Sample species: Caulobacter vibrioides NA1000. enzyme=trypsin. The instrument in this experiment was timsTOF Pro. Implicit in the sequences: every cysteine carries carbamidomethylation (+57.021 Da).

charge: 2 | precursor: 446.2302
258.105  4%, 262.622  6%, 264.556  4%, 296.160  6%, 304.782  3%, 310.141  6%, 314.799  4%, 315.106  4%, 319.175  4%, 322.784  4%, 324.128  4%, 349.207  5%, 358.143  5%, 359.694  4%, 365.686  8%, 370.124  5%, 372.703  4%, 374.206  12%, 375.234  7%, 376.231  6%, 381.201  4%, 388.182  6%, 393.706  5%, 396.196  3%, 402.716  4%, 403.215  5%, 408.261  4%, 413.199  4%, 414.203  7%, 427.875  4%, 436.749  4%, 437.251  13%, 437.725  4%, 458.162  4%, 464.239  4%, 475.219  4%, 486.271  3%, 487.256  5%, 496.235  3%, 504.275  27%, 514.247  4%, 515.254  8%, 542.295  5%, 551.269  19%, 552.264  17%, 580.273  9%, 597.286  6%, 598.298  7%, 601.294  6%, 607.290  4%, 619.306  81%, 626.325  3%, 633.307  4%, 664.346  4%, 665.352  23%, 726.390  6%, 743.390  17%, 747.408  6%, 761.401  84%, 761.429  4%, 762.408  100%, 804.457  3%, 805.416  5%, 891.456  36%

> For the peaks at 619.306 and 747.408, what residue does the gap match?
The gap is 128.102, which matches lysine (K), residue mass 128.095.

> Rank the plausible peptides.
SGKDESIR [99%]

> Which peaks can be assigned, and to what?
y6-NH3++ = 365.686, y6++ = 374.206, y3+ = 375.234, b4+ = 388.182, y7-H2O++ = 393.706, y7++ = 402.716, parent-NH3++ = 437.725, y4-H2O+ = 486.271, y4-NH3+ = 487.256, y4+ = 504.275, y5-H2O+ = 601.294, y5+ = 619.306, y6+ = 747.408, parent+ = 891.456